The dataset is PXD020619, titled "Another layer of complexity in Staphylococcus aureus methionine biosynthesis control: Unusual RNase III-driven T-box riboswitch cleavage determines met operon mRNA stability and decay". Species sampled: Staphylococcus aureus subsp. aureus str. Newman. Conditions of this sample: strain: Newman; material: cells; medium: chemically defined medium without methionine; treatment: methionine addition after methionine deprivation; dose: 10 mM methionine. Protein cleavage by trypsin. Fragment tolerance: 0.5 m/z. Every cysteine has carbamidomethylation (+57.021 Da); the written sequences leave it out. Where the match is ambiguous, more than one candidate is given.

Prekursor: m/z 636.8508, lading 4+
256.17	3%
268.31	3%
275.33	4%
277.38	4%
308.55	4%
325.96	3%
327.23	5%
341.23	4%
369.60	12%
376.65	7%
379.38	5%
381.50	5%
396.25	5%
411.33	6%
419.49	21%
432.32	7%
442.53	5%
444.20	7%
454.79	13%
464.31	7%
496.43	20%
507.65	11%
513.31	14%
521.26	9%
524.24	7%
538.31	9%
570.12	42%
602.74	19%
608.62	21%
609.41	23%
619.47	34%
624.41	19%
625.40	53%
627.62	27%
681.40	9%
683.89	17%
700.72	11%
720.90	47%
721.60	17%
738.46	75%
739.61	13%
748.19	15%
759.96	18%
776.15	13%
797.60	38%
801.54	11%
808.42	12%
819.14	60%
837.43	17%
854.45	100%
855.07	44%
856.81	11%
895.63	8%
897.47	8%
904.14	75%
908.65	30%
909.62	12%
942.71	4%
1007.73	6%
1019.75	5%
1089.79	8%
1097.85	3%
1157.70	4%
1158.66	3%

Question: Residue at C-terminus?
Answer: Lysine (K)

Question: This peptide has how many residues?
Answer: Length: 21 residues.

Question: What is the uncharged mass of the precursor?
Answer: 2543.374 Da, obtained as 4 × (m/z − 1.00728).

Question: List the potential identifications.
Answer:
* R(+10)NDVWANQYK(+8)FPVAVIEEVLK(+8): secure, 99%

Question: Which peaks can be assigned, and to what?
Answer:
m/z 268.31: y2+
m/z 496.43: y4+
m/z 625.40: y5+
m/z 738.46: y6+
m/z 837.43: y7+
m/z 419.49: y7++
m/z 908.65: y8+
m/z 454.79: y8++
m/z 1007.73: y9+
m/z 776.15: y13++
m/z 897.47: y15++
m/z 396.25: b3+
m/z 681.40: b5+
m/z 341.23: b5++
m/z 376.65: b6++
m/z 1157.70: b9+
m/z 720.90: b11++
m/z 513.31: b12+++
m/z 819.14: b13++
m/z 854.45: b14++
m/z 570.12: b14+++
m/z 904.14: b15++
m/z 683.89: b17+++
m/z 1089.79: b18++
m/z 759.96: b19+++
m/z 797.60: b20+++
m/z 739.61: y6+ M+1
m/z 909.62: y8+ M+1
m/z 1158.66: b9+ M+1

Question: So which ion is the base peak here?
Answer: Ion b14++ is the peak at m/z 854.45: the first 14 residues (RNDVWANQYKFPVA), charge 2+.